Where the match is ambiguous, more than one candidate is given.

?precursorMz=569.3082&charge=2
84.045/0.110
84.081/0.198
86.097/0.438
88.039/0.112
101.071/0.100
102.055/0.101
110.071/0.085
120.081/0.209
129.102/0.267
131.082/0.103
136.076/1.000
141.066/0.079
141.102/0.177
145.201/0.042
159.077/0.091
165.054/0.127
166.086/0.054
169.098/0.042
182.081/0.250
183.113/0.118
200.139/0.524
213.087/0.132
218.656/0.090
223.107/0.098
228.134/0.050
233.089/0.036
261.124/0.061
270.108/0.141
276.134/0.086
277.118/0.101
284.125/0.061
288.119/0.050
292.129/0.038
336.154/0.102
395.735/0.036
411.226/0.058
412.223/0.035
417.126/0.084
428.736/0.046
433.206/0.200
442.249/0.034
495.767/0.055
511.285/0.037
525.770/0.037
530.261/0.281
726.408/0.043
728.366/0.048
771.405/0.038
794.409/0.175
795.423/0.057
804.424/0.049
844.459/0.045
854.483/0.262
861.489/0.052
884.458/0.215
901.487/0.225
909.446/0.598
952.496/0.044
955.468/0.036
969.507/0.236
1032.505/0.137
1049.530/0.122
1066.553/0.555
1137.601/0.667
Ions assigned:
| m/z | ion |
|---|---|
| 84.045 | immonium Q-NH3 |
| 84.081 | immonium K-NH3 |
| 86.097 | immonium L/I |
| 88.039 | immonium D |
| 101.071 | immonium Q |
| 120.081 | immonium F |
| 136.076 | immonium Y |
| 141.102 | a2 |
| 166.086 | y1 |
| 169.098 | b2 |
| 276.134 | y2-H2O |
| 277.118 | y2-NH3 |
| 284.125 | b3 |
| 412.223 | b4 |
| 726.408 | y5 |
| 844.459 | b7 |
| 854.483 | y6 |
| 952.496 | y7-NH3 |
| 969.507 | y7 |
| 1049.530 | y8-NH3 |
| 1066.553 | y8 |
| 1137.601 | precursor |
Ranked matches:
1. APDKRIYQF | 0.99
Calculated monoisotopic mass: 1136.5978 Da; Precursor mass error: +3.5 ppm; Matched intensity: 48%; From protein: Src kinase-associated phosphoprotein 2 (SKAP2, O75563); Location: 191-199; Precursor neutral mass: 1136.602 Da; Residues whose order the peaks leave open: R5-Y7

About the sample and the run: Organism(s): Homo sapiens. Conditions of this sample: extract: MHC class I immunoprecipitated peptides. Protease digestion: not performed. MS used: orbitrap.